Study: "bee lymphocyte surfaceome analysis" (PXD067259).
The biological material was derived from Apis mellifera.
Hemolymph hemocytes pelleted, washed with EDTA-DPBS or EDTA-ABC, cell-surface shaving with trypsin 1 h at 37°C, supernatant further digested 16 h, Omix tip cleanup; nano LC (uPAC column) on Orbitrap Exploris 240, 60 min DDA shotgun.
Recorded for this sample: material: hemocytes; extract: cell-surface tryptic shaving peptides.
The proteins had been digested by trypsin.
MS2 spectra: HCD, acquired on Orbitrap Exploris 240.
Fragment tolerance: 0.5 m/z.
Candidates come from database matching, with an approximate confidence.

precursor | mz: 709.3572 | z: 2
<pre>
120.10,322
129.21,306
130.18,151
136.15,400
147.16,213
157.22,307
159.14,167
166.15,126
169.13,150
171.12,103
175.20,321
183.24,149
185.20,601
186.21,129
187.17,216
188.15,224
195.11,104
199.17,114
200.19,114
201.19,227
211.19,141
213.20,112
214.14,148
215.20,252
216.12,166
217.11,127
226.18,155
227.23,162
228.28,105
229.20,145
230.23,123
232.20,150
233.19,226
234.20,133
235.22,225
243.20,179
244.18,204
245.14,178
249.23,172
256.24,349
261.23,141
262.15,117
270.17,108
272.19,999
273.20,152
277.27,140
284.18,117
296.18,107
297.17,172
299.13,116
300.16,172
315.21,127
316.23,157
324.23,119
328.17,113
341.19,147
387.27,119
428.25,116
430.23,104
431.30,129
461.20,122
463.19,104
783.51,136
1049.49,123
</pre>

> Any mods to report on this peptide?
No.

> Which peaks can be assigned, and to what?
[(175.20, "y1"), (272.19, "y2"), (387.27, "y3"), (1049.49, "y9"), (185.20, "b2"), (256.24, "b3"), (157.22, "a2"), (120.10, "imm. F")]

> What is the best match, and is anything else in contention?
LAAIAESNNFDPR, probability 0.99

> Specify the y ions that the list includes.
y1, y2, y3 and y9.

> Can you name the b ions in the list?
b2 and b3.

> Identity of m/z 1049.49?
That peak, m/z 1049.49, is y9: the last 9 residues (AESNNFDPR), charge 1+.